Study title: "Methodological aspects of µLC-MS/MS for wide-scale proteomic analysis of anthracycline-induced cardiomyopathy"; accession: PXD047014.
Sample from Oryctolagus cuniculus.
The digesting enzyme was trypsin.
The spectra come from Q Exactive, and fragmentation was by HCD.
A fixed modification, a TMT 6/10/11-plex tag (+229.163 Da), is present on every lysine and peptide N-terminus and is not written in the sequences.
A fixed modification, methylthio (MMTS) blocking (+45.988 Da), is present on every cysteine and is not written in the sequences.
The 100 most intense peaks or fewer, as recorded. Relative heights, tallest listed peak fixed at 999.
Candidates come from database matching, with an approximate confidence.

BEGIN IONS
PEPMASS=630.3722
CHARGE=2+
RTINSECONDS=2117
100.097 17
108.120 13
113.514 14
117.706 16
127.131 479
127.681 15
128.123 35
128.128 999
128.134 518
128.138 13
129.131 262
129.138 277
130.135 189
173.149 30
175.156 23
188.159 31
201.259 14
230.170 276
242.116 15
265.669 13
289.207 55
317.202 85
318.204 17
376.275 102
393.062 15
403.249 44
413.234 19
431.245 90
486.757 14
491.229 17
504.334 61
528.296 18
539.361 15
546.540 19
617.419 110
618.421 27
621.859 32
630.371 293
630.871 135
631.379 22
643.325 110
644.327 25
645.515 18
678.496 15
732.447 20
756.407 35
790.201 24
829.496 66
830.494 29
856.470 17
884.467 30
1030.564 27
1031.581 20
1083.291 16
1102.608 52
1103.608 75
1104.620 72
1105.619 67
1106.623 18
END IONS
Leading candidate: SNPDLQK
Match probability: 0.99
Runners-up: n/a
Modifications: only the fixed ones
Chemical formula: C49[13C]8H96N12[15N]2O17
Monoisotopic mass: 1258.7287 Da
Precursor mass error: +0.9 ppm
Share of listed intensity explained: 87%
Source protein: Kelch-like protein 41 (KLHL41, G1TQY6)
Location: 244-250
Measured neutral mass: 1258.730 Da
Annotated peaks:
reporter ion 127.131
reporter ion 128.123
reporter ion 128.128
reporter ion 128.134
reporter ion 128.138
reporter ion 129.131
reporter ion 129.138
reporter ion 130.135
whole tag 230.170
a1 289.207
b1 317.202
b1 isotope 318.204
y1 376.275
a2 403.249
b2-H2O 413.234
b2 431.245
y2 504.334
b3 528.296
y3 617.419
y3 isotope 618.421
p-NH3 2+ 621.859
p 2+ 630.371
p 2+ isotope 630.871
p 2+ 2nd isotope 631.379
b4 643.325
b4 isotope 644.327
y4 732.447
b5 756.407
y5 829.496
y5 isotope 830.494
a6 856.470
b6 884.467